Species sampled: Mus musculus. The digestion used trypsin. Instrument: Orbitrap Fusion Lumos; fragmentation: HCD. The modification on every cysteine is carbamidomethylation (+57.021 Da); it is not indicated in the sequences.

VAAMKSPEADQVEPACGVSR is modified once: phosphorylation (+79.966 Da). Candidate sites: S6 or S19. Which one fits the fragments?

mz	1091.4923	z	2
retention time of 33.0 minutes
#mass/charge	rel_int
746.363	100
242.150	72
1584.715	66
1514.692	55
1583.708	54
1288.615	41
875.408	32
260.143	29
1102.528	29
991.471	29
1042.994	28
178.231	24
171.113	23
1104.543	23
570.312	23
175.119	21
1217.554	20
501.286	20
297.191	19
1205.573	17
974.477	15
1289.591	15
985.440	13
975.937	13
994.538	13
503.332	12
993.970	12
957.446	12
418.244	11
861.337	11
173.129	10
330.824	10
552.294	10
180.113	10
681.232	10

Assigned site S6: VAAMKS(ph)PEADQVEPACGVSR. The modification must be on S6, not on S19, to fit y7 at 746.363, y12 at 1288.615 and y14 at 1514.692.

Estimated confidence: high, 99%
Fragment matches:
ion	m/z
b2	171.113
y1	175.119
b3	242.150
int(MK)	260.143
y4	418.244
b5	501.286
b6-H3PO4	570.312
y7	746.363
y8	875.408
y9-NH3	957.446
y9	974.477
y10	1102.528
y11	1217.554
y12	1288.615
y14	1514.692
y15-H3PO4	1583.708
y15-H3PO4 isotope	1584.715